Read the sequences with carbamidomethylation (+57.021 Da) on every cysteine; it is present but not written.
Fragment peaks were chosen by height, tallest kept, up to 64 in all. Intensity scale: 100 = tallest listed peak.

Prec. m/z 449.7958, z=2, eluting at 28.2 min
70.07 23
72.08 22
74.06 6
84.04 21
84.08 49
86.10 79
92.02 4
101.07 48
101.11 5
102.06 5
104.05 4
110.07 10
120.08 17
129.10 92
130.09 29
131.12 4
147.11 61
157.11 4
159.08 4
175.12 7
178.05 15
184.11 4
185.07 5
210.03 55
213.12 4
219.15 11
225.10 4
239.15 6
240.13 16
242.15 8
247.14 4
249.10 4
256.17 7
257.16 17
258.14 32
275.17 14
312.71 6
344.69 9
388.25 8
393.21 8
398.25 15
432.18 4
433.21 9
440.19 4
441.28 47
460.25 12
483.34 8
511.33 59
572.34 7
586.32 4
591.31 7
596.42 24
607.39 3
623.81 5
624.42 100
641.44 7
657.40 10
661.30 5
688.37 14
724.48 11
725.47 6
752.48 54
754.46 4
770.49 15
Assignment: RQLLLQK
Assignment confidence: 90%
PTMs: none
Monoisotopic mass: 897.5760 Da
Mass error: +1.2 ppm
Explained intensity: 68%
Bonds covered: 4 of 6
Protein match: Probable ATP-dependent RNA helicase DDX41 (DDX41, Q9UJV9)
Order taken from the database: R1-L3
Labelled peaks:
imm. Q-NH3	84.04
imm. K-NH3	84.08
imm. L/I	86.10
imm. Q	101.07
imm. K	101.11
y_1-H2O	129.10
y_1-NH3	130.09
y_1	147.11
internal QL	242.15
b_4^2+	256.17
y_2-H2O	257.16
y_2-NH3	258.14
y_2	275.17
b_5^2+	312.71
y_3	388.25
b_3	398.25
precursor-NH3^2+	441.28
a_4	483.34
b_4	511.33
a_5	596.42
b_5-NH3	607.39
b_5	624.42
a_6	724.48
b_6	752.48

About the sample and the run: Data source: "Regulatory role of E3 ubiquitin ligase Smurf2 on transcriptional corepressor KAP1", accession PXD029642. In terms of species, the sample is from Homo sapiens. The study asks how the E3 ubiquitin ligase SMURF2 binds, ubiquitinates and regulates the transcriptional corepressor KAP1. FLAG-KAP1 was co-expressed in HEK293T cells with wild-type SMURF2, catalytically inactive SMURF2 (CG) or an empty MYC vector. FLAG-KAP1 complexes were immunoprecipitated and analysed by mass spectrometry to define the KAP1 interactome and its ubiquitination. The protease used was trypsin. The measurements used Q Exactive as the mass spectrometer and HCD for fragmentation.